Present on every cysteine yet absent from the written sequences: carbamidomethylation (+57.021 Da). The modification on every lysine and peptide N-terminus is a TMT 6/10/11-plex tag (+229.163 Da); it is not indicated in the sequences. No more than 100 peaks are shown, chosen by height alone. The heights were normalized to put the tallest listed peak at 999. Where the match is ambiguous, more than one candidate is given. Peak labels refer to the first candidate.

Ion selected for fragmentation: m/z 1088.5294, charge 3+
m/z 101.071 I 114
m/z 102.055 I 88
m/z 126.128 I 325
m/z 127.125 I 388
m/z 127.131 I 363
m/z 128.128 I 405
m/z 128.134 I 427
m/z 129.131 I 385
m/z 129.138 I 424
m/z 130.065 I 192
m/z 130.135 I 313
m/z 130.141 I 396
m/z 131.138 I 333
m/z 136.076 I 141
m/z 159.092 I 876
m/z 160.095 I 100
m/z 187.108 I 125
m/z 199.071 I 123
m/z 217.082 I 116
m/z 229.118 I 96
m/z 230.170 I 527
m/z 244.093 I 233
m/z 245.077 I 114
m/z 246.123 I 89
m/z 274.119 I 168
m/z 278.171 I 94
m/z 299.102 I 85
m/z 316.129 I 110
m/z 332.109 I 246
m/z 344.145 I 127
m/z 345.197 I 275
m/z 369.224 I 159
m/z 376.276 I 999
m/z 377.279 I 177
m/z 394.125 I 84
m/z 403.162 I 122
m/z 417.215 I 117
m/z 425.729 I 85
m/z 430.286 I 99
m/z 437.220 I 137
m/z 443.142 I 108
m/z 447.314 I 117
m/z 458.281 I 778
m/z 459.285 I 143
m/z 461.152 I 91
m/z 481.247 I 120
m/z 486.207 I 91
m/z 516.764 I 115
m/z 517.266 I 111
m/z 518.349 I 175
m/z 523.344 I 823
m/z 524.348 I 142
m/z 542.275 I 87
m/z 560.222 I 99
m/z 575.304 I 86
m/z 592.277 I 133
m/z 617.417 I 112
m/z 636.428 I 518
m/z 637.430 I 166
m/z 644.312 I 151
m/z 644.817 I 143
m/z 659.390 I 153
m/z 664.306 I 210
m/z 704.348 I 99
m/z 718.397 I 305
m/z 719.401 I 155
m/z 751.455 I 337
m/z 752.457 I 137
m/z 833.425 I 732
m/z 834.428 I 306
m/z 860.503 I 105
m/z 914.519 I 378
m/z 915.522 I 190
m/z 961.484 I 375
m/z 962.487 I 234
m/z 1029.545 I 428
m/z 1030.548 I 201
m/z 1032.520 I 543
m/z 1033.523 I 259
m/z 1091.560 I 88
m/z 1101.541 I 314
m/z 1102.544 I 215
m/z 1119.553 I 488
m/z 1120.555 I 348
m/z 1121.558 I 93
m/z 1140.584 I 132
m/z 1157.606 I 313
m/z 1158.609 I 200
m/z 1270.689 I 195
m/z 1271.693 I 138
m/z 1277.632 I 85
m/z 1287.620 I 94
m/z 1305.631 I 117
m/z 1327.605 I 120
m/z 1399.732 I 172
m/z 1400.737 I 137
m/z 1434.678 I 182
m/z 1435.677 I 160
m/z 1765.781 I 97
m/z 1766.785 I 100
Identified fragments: imm(Q) = 101.071, imm(E) = 102.055, tag reporter = 126.128, tag reporter = 127.125, tag reporter = 127.131, tag reporter = 128.128, tag reporter = 128.134, tag reporter = 129.131, tag reporter = 129.138, tag reporter = 130.135, tag reporter = 130.141, tag reporter = 131.138, imm(Y) = 136.076, imm(W) = 159.092, imm(W) 13C = 160.095, int. ES-H2O = 199.071, int. ES = 217.082, int. VE = 229.118, cleaved tag = 230.170, int. DQ = 244.093, int. ED = 245.077, int. SW-CO = 246.123, int. SW = 274.119, int. WE = 316.129, int. SED = 332.109, int. EDV = 344.145, b1 = 345.197, y1 = 376.276, y1 13C = 377.279, int. DYD = 394.125, int. SWE = 403.162, a2 = 430.286, b2 = 458.281, b2 13C = 459.285, int. ESED = 461.152, y2 = 523.344, y2 13C = 524.348, y3 = 636.428, y3 13C = 637.430, b4 = 718.397, b4 13C = 719.401, y4 = 751.455, y4 13C = 752.457, b5 = 833.425, b5 13C = 834.428, y5 = 914.519, y5 13C = 915.522, b6 = 961.484, b6 13C = 962.487, y6 = 1029.545, y6 13C = 1030.548, b7 = 1032.520, b7 13C = 1033.523, a8 = 1091.560, b8-H2O = 1101.541, b8-H2O 13C = 1102.544, b8 = 1119.553, b8 13C = 1120.555, b8 13C2 = 1121.558, y7-NH3 = 1140.584, y7 = 1157.606, y7 13C = 1158.609, y8 = 1270.689, y8 13C = 1271.693, a9 = 1277.632, b9-H2O = 1287.620, b9 = 1305.631, y9 = 1399.732, y9 13C = 1400.737, b10 = 1434.678, b10 13C = 1435.677, b13 = 1765.781, b13 13C = 1766.785
Peptide call: DLPYDQASWESEDVEIQDYDLFK
Match probability: 0.99
Other contenders: none in contention
Modified residues: only the fixed ones; Molecular formula: C142[13C]8H217N29[15N]2O50; Monoisotopic mass: 3262.5600 Da; Error: +2.0 ppm; Backbone bonds with an ion: 19 of 22; From protein: Chromodomain-helicase-DNA-binding protein 4 (Chd4, E9PU01); Protein positions: 646-668; Observed mass: 3262.566 Da; Order not fixed by the main ion series: P3-Y4, S11-D13

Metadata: The biological material was derived from Rattus norvegicus. The sample: strain: INS-1E; material: cell lysate; medium: Krebs-Ringer bicarbonate HEPES buffer; extract: TiO2 phosphopeptide-enriched; multiplexed conditions: high glucose 16.7 mM and low glucose 2.5 mM at 5, 30 and 60 min. Enzyme: trypsin. Acquisition was done on LTQ Orbitrap Elite.